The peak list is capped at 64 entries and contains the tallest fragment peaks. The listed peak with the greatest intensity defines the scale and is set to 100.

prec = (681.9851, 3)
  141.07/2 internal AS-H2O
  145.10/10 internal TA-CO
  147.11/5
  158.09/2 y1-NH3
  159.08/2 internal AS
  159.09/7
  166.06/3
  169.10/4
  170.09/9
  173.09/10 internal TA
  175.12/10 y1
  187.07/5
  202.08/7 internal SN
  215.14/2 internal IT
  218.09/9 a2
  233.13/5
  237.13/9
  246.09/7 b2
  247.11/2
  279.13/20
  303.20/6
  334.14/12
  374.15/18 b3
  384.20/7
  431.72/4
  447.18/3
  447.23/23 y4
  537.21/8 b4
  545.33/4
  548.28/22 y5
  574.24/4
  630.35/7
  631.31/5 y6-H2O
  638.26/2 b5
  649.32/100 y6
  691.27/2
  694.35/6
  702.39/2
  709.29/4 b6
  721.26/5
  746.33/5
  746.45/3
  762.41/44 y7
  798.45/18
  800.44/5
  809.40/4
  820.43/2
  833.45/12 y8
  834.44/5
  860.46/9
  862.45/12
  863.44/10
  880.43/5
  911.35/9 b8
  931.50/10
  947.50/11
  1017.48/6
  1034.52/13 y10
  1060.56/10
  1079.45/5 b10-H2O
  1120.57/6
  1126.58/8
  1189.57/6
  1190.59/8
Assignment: NMQYTASDVSNAITTGQSR (99%)
Mods: none
Formula: C82H134N26O33S
Monoisotopic mass: 2042.9327 Da
Precursor mass error: +0.4 ppm
Bonds covered: 13 of 18
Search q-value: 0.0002
Residues whose order the peaks leave open: N1-M2, S7-D8, S10-N11, G16-S18

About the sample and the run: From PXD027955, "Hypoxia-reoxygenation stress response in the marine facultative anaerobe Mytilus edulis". organism=Mytilus edulis. Recorded for this sample: material: digestive gland mitochondria; extract: phosphoprotein enrichment; treatment: hypoxia-reoxygenation (10 min anoxia, 15 min reoxygenation). The digesting enzyme was trypsin. Data were collected on Q Exactive.